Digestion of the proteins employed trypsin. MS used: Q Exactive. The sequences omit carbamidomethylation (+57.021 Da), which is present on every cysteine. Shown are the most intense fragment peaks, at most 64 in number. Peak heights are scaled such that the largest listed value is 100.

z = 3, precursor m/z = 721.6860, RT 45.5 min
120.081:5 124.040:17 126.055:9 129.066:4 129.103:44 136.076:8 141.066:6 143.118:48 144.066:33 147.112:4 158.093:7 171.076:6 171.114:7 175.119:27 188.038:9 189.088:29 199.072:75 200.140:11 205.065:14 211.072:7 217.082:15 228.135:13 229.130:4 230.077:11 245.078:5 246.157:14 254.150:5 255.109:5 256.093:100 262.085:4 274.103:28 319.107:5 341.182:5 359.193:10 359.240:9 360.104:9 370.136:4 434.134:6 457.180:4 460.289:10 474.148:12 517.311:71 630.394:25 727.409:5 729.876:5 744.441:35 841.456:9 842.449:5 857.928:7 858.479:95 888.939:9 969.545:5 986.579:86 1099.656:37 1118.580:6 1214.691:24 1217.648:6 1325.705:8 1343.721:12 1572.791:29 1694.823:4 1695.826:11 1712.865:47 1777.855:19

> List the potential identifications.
{"DTGIGM(+15.99)NDEDIKNNLGTIAR": "very high, 99%"}

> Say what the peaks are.
175.119  y1
246.157  y2
359.240  y3
460.289  y4
517.311  y5
630.394  y6
744.441  y7
858.479  y8
986.579  y9
1099.656  y10
1214.691  y11
1343.721  y12
729.876  y13++
1572.791  y14
888.939  y16++
217.082  b2
274.103  b3
158.093  y1-NH3
229.130  y2-NH3
727.409  y7-NH3
841.456  y8-NH3
969.545  y9-NH3
1325.705  y12-H2O
1712.865  y16-CH4SO
199.072  b2-H2O
256.093  b3-H2O
189.088  a2
143.118  internal-GI-CO
171.114  internal-GI
200.140  internal-NL-CO
205.065  internal-GM(+15.99)
228.135  internal-NL
230.077  internal-ND
245.078  internal-DE
262.085  internal-M(+15.99)N
319.107  internal-GM(+15.99)N
360.104  internal-DED
434.134  internal-GM(+15.99)ND
474.148  internal-NDED

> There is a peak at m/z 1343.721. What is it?
That's y12 at m/z 1343.721, in other words the last 12 residues (EDIKNNLGTIAR), charge 1+.

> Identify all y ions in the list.
y1, y2, y3, y4, y5, y6, y7, y8, y9, y10, y11, y12, y13, y14 and y16.

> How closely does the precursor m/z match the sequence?
We calculate m/z 721.6831, so the error is +4.1 ppm.

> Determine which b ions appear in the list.
b2 and b3.